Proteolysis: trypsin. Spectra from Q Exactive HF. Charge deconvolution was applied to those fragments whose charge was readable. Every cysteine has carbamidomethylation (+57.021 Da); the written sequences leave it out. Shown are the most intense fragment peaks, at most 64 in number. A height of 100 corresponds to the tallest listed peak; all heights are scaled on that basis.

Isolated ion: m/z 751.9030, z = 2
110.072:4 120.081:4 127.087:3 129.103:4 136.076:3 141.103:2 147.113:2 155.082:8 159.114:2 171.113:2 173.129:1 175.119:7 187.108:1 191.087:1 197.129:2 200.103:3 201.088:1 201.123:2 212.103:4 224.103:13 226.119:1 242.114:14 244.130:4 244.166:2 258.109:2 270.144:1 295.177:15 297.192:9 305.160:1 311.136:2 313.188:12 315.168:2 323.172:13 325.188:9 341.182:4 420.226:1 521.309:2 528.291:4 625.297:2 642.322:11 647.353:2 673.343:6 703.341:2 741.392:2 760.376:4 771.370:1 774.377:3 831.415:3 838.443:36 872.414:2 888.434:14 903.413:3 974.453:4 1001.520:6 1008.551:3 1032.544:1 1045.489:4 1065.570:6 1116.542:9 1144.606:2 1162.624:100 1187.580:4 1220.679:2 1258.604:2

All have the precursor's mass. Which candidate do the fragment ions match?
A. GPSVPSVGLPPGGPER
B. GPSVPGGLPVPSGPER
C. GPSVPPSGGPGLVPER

Choose B, GPSVPGGLPVPSGPER.

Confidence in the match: 0.99
Identified fragments:
ion	m/z
y1 +R	175.119
y6	642.322
y7 +V	741.392
y8 +P	838.443
y10 +GL	1008.551
y11 +G	1065.570
y12 +P	1162.624
b2 +GP	155.082
b3 +S	242.114
b4 +V	341.182
y6-17	625.297
y12-18	1144.606
b3-18	224.103
b4-18	323.172
b5-18	420.226
b8-18	647.353
a2	127.087
a4	313.188
int(SV-28)	159.114
int(GL)	171.113
int(SV)	187.108
int(VP)	197.129
int(PGG)	212.103
int(PGGL)	325.188
int(PGGLPV)	521.309